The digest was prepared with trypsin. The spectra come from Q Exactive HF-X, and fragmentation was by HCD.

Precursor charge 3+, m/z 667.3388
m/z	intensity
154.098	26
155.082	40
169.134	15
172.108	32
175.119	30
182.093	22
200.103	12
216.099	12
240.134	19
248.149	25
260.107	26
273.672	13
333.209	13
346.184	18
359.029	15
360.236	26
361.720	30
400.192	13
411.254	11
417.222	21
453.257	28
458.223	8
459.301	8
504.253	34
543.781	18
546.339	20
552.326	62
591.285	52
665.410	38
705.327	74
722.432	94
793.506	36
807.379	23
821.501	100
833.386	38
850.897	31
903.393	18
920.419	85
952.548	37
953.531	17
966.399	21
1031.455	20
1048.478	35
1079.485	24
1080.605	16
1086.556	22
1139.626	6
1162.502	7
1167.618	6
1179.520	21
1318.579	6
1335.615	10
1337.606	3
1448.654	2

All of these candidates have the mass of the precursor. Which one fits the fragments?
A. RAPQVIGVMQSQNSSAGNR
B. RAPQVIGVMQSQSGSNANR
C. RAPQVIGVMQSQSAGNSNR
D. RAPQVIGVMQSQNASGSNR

Option A.

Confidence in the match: confident, 99%
Marked peaks: 175.119 -> y1+, 346.184 -> y3+, 417.222 -> y4+, 504.253 -> y5+, 591.285 -> y6+, 705.327 -> y7+, 833.386 -> y8+, 920.419 -> y9+, 1048.478 -> y10+, 1179.520 -> y11+, 1335.615 -> y13+, 453.257 -> b4+, 552.326 -> b5+, 665.410 -> b6+, 333.209 -> b6++, 722.432 -> b7+, 361.720 -> b7++, 821.501 -> b8+, 411.254 -> b8++, 952.548 -> b9+, 1080.605 -> b10+, 400.192 -> y4-NH3+, 903.393 -> y9-NH3+, 1031.455 -> y10-NH3+, 1162.502 -> y11-NH3+, 1318.579 -> y13-NH3+, 154.098 -> b3-H2O++, 793.506 -> a8+, 216.099 -> internal QS, 260.107 -> internal MQ